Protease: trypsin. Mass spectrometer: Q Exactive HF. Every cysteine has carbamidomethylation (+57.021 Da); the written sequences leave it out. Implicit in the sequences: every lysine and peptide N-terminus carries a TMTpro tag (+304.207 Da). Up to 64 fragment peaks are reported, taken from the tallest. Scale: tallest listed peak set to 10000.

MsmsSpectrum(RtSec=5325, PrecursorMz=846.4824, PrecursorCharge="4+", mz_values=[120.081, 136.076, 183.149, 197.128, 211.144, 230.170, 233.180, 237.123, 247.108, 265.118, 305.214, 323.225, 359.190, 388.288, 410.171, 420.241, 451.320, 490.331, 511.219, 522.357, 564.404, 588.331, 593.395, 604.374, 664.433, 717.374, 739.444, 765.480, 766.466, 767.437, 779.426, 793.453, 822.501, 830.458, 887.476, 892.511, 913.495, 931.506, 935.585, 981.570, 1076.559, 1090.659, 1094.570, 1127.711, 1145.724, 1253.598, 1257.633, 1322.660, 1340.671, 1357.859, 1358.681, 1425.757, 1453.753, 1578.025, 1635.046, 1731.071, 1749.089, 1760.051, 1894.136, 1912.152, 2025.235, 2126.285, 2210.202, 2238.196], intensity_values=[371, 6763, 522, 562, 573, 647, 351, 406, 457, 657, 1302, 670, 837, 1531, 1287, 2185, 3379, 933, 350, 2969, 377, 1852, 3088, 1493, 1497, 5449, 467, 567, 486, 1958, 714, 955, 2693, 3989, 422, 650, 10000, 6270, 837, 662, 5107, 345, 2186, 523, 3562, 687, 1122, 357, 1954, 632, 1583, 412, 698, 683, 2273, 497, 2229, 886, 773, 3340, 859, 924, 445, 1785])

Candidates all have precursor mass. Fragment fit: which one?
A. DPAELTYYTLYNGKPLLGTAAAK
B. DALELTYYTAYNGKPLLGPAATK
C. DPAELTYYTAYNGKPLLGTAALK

It's A: DPAELTYYTLYNGKPLLGTAAAK. Ion matches (b and y): 23 for A, 3 for B and 12 for C.

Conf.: 99%
Interpreted peaks: 451.32 [y1] | 522.36 [y2] | 593.40 [y3] | 664.43 [y4] | 765.48 [y5] | 822.50 [y6] | 935.59 [y7] | 1145.72 [y9] | 1578.03 [y10] | 1635.05 [y11] | 1749.09 [y12] | 1912.15 [y13] | 2025.24 [y14] | 2126.29 [y15] | 420.24 [b1] | 588.33 [b3] | 717.37 [b4] | 830.46 [b5] | 931.51 [b6] | 1094.57 [b7] | 1257.63 [b8] | 1358.68 [b9] | 2238.20 [b14] | 1127.71 [y9-H2O] | 1731.07 [y12-H2O] | 1894.14 [y13-H2O] | 913.50 [b6-H2O] | 1076.56 [b7-H2O] | 1340.67 [b9-H2O] | 1453.75 [b10-H2O] | 2210.20 [a14] | 183.15 [int(PL-CO)] | 211.14 [int(PL)] | 237.12 [int(TY-CO)] | 247.11 [int(TY-H2O)] | 265.12 [int(TY)] | 490.33 [int(GK)] | 604.37 [int(NGK)] | 767.44 [int(YNGK)] | 136.08 [imm. Y] | 305.21 [whole tag]